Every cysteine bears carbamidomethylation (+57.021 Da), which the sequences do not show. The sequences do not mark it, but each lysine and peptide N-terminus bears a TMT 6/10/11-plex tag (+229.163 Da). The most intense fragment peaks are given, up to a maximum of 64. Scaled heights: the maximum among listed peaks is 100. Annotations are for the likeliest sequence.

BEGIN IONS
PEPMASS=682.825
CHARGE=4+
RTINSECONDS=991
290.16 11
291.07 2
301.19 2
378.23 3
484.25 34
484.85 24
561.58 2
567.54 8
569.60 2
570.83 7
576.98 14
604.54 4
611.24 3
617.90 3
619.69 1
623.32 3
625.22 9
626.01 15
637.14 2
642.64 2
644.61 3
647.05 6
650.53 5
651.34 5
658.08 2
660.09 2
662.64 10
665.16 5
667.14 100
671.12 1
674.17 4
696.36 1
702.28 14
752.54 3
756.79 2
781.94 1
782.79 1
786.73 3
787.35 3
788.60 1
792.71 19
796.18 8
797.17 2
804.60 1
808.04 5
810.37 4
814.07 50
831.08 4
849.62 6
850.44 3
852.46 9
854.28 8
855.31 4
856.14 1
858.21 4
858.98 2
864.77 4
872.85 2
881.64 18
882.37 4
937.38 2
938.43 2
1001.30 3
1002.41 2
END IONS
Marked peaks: 290.16 -> y2, 625.22 -> y5, 854.28 -> y8, 1001.30 -> y9, 881.64 -> y19^2, 378.23 -> b3^2, 852.46 -> b4, 484.25 -> b5^2, 752.54 -> b13^2, 796.18 -> b14^2, 576.98 -> b15^3, 626.01 -> b16^3, 702.28 -> b19^3, 814.07 -> b22^3, 855.31 -> y8 isotope, 1002.41 -> y9 isotope
Proposed sequence: APKPDGPGGGPGGSHM[Oxidation]GGN[Deamidated]YGDDR
Certainty: probable
Molecular formula: C108[13C]8H176N32[15N]2O40S | Monoisotopic mass: 2727.2713 Da | Explained intensity: 42% | Backbone bonds with an ion: 9 of 23 | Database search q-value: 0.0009 | Source protein: RNA-binding protein FUS (FUS, P35637) | Residues: 449-472 | Organism: Homo sapiens | Observed mass: 2727.271 Da | Order not fixed by the main ion series: A1-K3, G6-G13, G17-N19, Y20-D22, D23-R24

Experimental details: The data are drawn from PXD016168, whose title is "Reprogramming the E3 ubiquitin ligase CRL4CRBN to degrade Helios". The biological source of the sample is Homo sapiens. Conditions of this sample: run type: fraction series; strain: Jurkat; material: cells; health: T-cell acute lymphoblastic leukemia cell line; time: 4 hours; tmt channels: vehicle (DMSO) x3, ALV1 1 µM, ALV2 1 µM; fraction: 7. The protein sample was treated with trypsin for digestion. Setup: Orbitrap Fusion Lumos, CID. Fragments were measured at unit resolution, so match them within 0.5 m/z.